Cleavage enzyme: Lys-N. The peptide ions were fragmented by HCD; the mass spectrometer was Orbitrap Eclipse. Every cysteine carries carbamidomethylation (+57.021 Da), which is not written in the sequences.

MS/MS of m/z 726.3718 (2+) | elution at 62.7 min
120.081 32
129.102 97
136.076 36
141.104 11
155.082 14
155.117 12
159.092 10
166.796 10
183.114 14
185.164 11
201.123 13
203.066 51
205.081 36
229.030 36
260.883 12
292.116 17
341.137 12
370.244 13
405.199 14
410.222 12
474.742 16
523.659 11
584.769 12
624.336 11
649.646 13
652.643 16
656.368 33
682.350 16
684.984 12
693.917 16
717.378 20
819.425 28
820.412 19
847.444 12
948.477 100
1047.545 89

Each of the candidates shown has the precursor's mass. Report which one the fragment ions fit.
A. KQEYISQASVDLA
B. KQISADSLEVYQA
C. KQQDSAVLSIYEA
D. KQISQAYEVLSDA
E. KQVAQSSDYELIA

Candidate D: KQISQAYEVLSDA.

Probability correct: 99%
Fragment matches:
- 136.076: immonium Y
- 183.114: int IS-H2O
- 201.123: int IS
- 203.066: int SD
- 205.081: y2
- 292.116: y3
- 370.244: b3
- 405.199: y4
- 410.222: b7++
- 474.742: b8++
- 624.336: b11++
- 656.368: b6
- 819.425: b7
- 948.477: b8
- 1047.545: b9